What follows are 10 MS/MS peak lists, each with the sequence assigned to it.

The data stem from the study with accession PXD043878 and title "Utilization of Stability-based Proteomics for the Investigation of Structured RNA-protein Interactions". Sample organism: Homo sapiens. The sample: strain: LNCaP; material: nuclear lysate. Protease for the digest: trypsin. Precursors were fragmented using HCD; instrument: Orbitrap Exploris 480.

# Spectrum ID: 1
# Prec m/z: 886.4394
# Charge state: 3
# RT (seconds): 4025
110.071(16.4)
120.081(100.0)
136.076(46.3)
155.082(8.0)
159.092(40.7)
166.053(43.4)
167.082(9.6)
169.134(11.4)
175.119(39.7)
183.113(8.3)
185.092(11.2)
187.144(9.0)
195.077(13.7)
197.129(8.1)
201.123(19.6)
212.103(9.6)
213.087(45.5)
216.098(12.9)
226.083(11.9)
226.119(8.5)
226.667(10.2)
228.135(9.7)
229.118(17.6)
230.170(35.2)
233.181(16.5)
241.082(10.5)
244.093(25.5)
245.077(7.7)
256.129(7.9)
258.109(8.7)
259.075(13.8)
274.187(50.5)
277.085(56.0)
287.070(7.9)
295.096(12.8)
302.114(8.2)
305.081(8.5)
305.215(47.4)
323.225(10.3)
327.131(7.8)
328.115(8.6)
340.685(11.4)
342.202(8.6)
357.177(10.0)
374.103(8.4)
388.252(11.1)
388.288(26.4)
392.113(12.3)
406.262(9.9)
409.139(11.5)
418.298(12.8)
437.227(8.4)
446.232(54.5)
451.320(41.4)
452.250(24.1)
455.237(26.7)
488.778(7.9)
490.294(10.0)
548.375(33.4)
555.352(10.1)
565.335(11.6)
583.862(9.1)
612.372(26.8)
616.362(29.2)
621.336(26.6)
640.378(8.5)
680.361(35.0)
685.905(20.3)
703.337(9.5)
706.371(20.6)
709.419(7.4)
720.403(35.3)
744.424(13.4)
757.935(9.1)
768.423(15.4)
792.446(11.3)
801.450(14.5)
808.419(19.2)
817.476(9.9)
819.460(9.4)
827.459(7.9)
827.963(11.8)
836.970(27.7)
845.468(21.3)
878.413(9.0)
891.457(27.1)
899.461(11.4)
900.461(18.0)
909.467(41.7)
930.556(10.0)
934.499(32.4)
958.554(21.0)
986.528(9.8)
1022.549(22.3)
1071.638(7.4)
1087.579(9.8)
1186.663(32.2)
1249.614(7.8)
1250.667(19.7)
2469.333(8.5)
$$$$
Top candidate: (tmtpro)-GAGMVVDWEQETGLLM(ox)SSGDVR, 0.90
Mods: a TMTpro tag on the N-terminus and oxidation on M16 | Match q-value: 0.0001 | Source protein: Regulatory-associated protein of mTOR (RPTOR, Q8N122) | Species: Homo sapiens | Observed mass: 2656.296 Da | Residues the ladder does not order: G1-G3, V6-D7, W8-E9, Q10-S18, G19-D20
Explained peaks:
446.232,y4
274.187,y2
305.215,whole tag
159.092,imm. W
175.119,y1
720.403,b5
934.499,b7
621.336,b4
490.294,b3
1087.579,y11-64
986.528,y10-64
703.337,y7-64
1249.614,b9

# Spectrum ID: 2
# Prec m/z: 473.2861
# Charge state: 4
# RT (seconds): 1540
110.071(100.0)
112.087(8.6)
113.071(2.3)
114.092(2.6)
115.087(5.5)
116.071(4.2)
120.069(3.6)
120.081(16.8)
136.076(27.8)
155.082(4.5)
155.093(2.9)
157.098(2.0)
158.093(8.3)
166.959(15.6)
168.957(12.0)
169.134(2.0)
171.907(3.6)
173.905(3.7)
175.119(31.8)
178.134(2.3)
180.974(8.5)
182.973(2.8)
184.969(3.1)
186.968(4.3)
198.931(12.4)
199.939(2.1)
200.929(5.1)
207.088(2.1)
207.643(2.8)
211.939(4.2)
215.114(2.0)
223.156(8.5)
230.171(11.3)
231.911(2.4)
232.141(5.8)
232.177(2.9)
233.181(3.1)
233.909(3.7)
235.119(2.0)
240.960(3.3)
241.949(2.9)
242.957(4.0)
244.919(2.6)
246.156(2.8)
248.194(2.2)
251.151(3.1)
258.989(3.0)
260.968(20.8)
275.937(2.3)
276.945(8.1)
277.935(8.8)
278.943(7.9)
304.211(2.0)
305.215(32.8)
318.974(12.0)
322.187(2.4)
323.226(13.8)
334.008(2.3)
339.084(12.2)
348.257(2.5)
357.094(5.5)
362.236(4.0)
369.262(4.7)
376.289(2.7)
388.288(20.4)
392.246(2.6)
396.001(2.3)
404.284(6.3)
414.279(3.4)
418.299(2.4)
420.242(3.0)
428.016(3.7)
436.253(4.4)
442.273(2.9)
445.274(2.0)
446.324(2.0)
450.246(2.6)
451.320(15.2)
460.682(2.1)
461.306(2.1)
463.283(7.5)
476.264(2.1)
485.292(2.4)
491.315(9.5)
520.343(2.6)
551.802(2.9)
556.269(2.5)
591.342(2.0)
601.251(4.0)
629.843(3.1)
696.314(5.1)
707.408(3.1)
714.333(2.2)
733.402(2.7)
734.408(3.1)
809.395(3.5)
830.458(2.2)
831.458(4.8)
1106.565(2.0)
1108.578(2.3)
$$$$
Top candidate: (tmtpro)-VSHK(tmtpro)PSGLVMAR, 0.99
Mods: a TMTpro tag on the N-terminus and a TMTpro tag on K4 | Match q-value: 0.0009 | Source protein: Dual specificity mitogen-activated protein kinase kinase 1 (MAP2K1, Q02750) | Species: Homo sapiens | Observed mass: 1889.115 Da | Residues the ladder does not order: H3-K4, S6-L8, V9-M10
Explained peaks:
110.071,imm. H
305.215,whole tag
175.119,y1
491.315,b2
112.087,imm. R-17
158.093,y1-17
404.284,b1
246.156,y2
376.289,a1
733.402,y7
830.458,y8
476.264,y4

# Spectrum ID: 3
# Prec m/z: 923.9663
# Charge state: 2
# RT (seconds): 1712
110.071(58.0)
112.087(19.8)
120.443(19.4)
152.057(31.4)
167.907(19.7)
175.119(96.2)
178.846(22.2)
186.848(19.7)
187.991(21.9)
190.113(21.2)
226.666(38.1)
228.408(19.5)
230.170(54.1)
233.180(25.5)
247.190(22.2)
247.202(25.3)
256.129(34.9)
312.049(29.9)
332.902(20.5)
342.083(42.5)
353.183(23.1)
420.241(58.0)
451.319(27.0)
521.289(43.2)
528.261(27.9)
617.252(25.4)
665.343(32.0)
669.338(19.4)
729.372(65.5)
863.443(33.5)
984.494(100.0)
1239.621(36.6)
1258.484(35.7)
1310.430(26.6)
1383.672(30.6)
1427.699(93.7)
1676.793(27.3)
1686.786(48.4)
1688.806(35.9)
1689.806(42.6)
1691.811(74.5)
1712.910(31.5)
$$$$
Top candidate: (tmtpro)-DTSGPTPGTPSPAMAR, 0.90
Mods: a TMTpro tag on the N-terminus | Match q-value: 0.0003 | Source protein: Proline-rich protein 36 (PRR36, Q9H6K5) | Species: Homo sapiens | Observed mass: 1845.918 Da | Residues the ladder does not order: P5-T6, P7-T9, P10-A15
Explained peaks:
984.494,y10
175.119,y1
1427.699,y15
729.372,y7
420.241,b1
521.289,b2
1239.621,y13
256.129,internal-GPT
863.443,b6
665.343,b4
528.261,y5-17
353.183,internal-GPTP
112.087,imm. R-17

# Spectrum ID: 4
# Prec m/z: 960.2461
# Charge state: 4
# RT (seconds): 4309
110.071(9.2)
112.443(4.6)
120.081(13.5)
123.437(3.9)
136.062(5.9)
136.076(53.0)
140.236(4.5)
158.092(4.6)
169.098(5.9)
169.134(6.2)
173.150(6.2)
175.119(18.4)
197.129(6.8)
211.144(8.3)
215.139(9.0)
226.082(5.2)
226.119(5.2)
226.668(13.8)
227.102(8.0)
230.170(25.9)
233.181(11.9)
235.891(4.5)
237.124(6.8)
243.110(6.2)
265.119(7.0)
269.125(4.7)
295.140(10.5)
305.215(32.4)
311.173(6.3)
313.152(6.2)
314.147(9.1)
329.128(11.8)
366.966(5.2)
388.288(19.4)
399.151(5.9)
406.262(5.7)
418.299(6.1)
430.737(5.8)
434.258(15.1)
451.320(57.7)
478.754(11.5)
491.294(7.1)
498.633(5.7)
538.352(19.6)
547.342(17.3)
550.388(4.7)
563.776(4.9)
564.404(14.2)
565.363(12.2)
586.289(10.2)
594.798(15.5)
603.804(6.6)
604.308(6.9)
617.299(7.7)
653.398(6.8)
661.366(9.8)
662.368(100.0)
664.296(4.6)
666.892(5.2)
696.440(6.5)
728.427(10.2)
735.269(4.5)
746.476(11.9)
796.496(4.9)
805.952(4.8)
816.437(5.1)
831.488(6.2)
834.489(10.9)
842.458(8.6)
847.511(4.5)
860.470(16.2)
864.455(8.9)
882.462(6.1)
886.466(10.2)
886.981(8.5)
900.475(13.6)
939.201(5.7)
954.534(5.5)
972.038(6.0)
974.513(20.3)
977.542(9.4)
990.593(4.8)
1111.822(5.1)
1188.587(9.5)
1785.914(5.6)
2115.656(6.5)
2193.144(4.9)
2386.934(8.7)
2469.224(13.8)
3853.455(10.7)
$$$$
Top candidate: (tmtpro)-ELDPTNMTYITNQAAVYFEK(tmtpro)GDYNK(tmtpro), 0.90
Mods: a TMTpro tag on the N-terminus, a TMTpro tag on K20 and a TMTpro tag on K25 | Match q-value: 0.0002 | Source protein: Stress-induced-phosphoprotein 1 (STIP1, P31948) | Species: Homo sapiens | Observed mass: 3836.955 Da | Residues the ladder does not order: P4-T5, M7-E19, G21-D22
Explained peaks:
662.368,b3
451.320,y1
136.076,imm. Y
305.215,whole tag
974.513,b6
547.342,b2
860.470,b5
434.258,b1
900.475,y5
120.081,imm. F
565.363,y2
295.140,internal-PTN-18
728.427,y3
1188.587,b8-18
314.147,internal-NQA
842.458,b5-18
313.152,internal-PTN
882.462,y5-18
406.262,a1
666.892,y6^2

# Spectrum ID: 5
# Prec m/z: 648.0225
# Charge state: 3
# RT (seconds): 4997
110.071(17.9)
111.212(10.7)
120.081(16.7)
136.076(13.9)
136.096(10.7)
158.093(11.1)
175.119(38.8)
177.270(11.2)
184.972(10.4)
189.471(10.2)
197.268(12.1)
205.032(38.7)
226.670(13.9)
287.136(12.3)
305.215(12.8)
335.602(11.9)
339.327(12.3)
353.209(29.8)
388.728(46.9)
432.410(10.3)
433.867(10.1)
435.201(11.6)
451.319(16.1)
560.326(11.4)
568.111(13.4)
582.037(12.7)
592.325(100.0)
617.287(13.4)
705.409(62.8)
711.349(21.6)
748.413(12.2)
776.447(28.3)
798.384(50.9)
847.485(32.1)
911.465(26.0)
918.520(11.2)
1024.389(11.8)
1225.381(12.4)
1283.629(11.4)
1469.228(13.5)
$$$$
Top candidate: (tmtpro)-SAELAAALLSIYMER, 0.99
Mods: a TMTpro tag on the N-terminus | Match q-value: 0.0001 | Source protein: Extended synaptotagmin-1 (ESYT1, Q9BSJ8) | Species: Homo sapiens | Observed mass: 1941.046 Da | Residues the ladder does not order: S1-E3, I11-Y12, M13-E14
Explained peaks:
592.325,b3
705.409,b4
798.384,y6
175.119,y1
847.485,b6
776.447,b5
911.465,y7
711.349,y5
136.076,imm. Y
305.215,whole tag
287.136,y2-17
435.201,y3
918.520,b7
158.093,y1-17

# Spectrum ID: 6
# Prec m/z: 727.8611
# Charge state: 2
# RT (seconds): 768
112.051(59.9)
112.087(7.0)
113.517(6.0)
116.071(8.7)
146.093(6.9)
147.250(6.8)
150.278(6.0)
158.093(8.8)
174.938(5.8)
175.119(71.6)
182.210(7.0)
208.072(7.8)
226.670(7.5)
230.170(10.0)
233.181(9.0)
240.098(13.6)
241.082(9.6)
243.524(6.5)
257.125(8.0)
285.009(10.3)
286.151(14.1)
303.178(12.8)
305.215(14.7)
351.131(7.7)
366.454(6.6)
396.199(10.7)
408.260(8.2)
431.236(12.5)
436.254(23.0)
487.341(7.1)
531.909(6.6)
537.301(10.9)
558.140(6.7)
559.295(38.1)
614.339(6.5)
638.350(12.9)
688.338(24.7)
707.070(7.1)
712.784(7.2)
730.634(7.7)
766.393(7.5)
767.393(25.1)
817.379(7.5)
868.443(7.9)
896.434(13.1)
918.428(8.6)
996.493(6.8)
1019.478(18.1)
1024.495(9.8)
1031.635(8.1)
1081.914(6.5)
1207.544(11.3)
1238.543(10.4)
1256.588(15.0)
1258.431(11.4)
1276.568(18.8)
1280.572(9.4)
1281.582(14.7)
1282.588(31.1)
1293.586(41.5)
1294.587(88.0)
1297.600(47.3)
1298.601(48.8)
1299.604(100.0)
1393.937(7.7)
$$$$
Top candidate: (tmtpro)-MTTEEQQQR, 0.99
Mods: a TMTpro tag on the N-terminus | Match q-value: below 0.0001 | Source protein: Interferon regulatory factor 2-binding protein 1 (IRF2BP1, Q8IU81) | Species: Homo sapiens | Observed mass: 1453.708 Da | Residues the ladder does not order: none
Explained peaks:
175.119,y1
559.295,y4
767.393,b4
688.338,y5
436.254,b1
1019.478,y8
305.215,whole tag
286.151,y2-17
896.434,b5
638.350,b3
303.178,y2
431.236,y3
537.301,b2
1024.495,b6
158.093,y1-17
918.428,y7
408.260,a1
868.443,a5
817.379,y6
112.087,imm. R-17
996.493,a6

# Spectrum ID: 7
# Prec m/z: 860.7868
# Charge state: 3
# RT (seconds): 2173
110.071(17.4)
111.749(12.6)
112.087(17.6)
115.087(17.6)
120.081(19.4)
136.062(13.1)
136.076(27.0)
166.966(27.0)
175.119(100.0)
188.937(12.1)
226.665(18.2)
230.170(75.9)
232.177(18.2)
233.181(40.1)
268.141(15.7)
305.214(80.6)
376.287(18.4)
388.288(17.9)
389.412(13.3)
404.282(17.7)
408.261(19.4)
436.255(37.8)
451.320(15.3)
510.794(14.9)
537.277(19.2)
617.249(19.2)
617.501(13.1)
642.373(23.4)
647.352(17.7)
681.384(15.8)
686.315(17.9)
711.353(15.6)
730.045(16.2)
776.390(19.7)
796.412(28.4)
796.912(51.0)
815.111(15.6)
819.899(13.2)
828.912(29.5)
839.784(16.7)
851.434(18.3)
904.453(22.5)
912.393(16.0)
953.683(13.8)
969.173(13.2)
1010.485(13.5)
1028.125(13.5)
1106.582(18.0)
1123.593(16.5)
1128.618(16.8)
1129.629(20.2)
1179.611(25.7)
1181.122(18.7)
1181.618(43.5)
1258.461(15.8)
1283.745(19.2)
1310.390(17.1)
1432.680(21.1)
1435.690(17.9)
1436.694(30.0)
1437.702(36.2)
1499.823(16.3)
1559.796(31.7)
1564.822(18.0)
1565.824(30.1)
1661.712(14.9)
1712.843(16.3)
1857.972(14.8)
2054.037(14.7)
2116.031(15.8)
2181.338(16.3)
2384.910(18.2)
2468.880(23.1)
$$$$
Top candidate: (tmtpro)-MM(ox)QEQITDK(tmtpro)NSLAYQR, 0.90
Mods: a TMTpro tag on the N-terminus, oxidation on M2 and a TMTpro tag on K9 | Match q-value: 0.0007 | Source protein: Pre-mRNA-splicing factor CWC22 homolog (CWC22, Q9HCG8) | Species: Homo sapiens | Observed mass: 2579.339 Da | Residues the ladder does not order: M2-Q3, E4-I6, T7-D8, N10-L12, A13-Q15
Explained peaks:
175.119,y1
305.214,whole tag
436.255,b1
136.076,imm. Y
642.373,y8^2
904.453,b5-64
776.390,b4-64
408.261,a1
1283.745,y8
537.277,y4
851.434,y7
647.352,b3-64
112.087,imm. R-17
1499.823,y10
711.353,b3

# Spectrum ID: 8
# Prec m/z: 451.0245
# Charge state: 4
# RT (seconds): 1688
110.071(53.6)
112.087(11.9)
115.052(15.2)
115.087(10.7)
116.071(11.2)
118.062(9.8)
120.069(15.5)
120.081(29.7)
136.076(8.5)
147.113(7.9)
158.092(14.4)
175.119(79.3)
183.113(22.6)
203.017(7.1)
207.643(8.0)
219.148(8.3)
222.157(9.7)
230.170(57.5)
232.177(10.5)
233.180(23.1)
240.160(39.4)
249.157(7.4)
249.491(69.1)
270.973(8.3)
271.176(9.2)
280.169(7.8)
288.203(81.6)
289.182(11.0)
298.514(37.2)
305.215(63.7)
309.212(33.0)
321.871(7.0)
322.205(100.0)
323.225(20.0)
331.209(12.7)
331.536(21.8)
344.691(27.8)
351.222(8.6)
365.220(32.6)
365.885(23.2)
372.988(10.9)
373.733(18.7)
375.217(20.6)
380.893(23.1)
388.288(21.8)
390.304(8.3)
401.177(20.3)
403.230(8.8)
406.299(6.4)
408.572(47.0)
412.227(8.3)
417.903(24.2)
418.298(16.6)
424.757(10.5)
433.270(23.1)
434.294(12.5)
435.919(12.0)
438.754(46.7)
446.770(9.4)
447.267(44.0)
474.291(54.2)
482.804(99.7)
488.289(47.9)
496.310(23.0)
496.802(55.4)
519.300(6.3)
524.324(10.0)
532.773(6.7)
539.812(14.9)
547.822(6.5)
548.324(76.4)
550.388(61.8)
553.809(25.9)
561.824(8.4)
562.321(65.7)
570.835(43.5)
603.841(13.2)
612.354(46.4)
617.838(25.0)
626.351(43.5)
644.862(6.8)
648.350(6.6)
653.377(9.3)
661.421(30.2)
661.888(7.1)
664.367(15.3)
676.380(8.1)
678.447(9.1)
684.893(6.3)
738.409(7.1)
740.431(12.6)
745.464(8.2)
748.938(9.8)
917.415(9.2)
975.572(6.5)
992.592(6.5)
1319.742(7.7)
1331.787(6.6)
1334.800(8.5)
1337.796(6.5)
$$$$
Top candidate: (tmtpro)-RREFVMQVK(tmtpro), 0.99
Mods: a TMTpro tag on the N-terminus and a TMTpro tag on K9 | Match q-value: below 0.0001 | Observed mass: 1800.069 Da | Residues the ladder does not order: R1-R2, V8-K9
Explained peaks:
249.491,b3^3
562.321,b6^2
305.215,whole tag
550.388,y2
496.802,b5^2
488.289,b5-17^2
438.754,b4-17^2
447.267,b4^2
626.351,b7^2
298.514,b4^3
309.212,b2^2
365.220,b3-17^2
661.421,y3-17
120.081,imm. F
553.809,b6-17^2
617.838,b7-17^2
417.903,b7^3
331.536,b5^3
375.217,b6^3
373.733,b3^2
434.294,y1-17
112.087,imm. R-17
446.770,precursor-17^4
678.447,y3
661.888,y8-18^2
975.572,b5-17
992.592,b5

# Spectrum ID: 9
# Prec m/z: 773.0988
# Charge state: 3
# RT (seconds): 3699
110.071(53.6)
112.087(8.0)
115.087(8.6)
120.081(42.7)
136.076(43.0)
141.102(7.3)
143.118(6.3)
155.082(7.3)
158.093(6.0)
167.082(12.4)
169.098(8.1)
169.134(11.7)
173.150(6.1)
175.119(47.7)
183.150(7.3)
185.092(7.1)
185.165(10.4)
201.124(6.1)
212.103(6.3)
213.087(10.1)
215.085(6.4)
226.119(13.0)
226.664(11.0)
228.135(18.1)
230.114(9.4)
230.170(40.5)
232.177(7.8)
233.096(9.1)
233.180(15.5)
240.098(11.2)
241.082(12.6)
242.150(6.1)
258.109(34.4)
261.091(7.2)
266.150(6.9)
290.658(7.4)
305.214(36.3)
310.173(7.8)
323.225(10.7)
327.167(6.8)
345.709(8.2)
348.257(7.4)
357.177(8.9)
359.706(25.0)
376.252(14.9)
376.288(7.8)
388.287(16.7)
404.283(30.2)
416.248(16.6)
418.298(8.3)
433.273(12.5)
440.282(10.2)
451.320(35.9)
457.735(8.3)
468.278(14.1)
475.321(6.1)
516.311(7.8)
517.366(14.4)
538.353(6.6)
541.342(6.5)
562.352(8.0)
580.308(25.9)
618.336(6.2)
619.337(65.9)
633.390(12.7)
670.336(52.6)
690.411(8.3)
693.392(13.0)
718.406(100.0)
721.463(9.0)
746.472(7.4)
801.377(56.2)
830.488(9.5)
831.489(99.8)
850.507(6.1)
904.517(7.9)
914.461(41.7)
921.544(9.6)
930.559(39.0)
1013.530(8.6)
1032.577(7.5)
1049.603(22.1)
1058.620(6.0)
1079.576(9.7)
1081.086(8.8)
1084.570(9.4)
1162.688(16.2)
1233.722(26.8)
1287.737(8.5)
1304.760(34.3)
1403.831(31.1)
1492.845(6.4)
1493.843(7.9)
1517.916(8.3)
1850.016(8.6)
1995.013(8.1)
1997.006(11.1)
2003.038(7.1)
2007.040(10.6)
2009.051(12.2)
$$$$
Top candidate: (tmtpro)-YSDMIVAAIQAEK(tmtpro)NR, 0.99
Mods: a TMTpro tag on the N-terminus and a TMTpro tag on K13 | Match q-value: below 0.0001 | Source protein: Histone H1.0 (H1-0, P07305) | Species: Homo sapiens | Observed mass: 2316.275 Da | Residues the ladder does not order: S2-D3, K13-N14
Explained peaks:
801.377,b4
670.336,b3
175.119,y1
136.076,imm. Y
914.461,b5
305.214,whole tag
1304.760,y9
1403.831,y10
1233.722,y8
1049.603,y6
1162.688,y7
468.278,b1
633.390,internal-AEK(tmtpro)
440.282,a1
921.544,y5
1084.570,b7
721.463,y3
1013.530,b6
1850.016,y14
1287.737,y9-17
112.087,imm. R-17
904.517,y5-17
1032.577,y6-17
242.150,internal-VAA
850.507,y4
158.093,y1-17

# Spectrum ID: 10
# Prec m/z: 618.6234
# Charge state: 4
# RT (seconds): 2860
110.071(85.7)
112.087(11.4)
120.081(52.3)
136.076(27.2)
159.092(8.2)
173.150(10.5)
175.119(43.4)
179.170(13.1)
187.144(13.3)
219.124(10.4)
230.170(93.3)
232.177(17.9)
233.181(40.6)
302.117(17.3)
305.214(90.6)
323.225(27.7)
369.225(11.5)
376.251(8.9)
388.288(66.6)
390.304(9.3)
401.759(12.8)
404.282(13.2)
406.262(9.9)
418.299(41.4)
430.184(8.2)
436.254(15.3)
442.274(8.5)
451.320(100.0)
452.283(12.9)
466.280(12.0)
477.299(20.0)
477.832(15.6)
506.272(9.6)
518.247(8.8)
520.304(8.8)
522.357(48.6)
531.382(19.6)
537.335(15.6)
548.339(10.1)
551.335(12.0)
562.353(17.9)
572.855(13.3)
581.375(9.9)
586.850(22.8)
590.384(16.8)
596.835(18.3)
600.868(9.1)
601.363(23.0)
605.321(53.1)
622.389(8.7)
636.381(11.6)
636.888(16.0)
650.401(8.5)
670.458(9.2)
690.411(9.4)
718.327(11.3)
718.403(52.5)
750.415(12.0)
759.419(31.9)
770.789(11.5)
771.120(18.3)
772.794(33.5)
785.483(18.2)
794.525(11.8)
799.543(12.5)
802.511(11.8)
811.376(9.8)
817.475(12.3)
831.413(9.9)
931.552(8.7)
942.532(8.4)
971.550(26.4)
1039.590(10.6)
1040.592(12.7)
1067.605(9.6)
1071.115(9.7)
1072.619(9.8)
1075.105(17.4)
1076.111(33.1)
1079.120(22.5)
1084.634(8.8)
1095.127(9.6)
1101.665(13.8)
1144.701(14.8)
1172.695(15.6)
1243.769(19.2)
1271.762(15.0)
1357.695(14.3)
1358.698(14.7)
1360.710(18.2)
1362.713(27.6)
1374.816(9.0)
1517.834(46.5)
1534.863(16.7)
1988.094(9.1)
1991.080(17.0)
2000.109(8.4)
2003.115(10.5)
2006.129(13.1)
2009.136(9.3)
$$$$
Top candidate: (tmtpro)-LIRDEGLAVMDK(tmtpro)AK(tmtpro), 0.99
Mods: a TMTpro tag on the N-terminus, a TMTpro tag on K12 and a TMTpro tag on K14 | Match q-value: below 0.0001 | Source protein: Aspartyl/asparaginyl beta-hydroxylase (ASPH, Q12797) | Species: Homo sapiens | Observed mass: 2470.464 Da | Residues the ladder does not order: R3-D4, G6-L7, M10-D11
Explained peaks:
451.320,y1
305.214,whole tag
522.357,y2
1517.834,b11
418.299,b1
759.419,b11^2
971.550,b6-17
586.850,b8^2
531.382,b2
1243.769,a9
785.483,b4-17
636.888,b9^2 13C
1172.695,b8
477.832,y3^2
1271.762,b9
1144.701,a8
1101.665,b7
401.759,b4^2
466.280,b5^2
551.335,b7^2
750.415,b11-18^2
802.511,b4
636.381,b9^2
112.087,imm. R-17
390.304,a1
670.458,b3-17
600.868,y5^2
1084.634,b7-17
931.552,b5
650.401,y6^2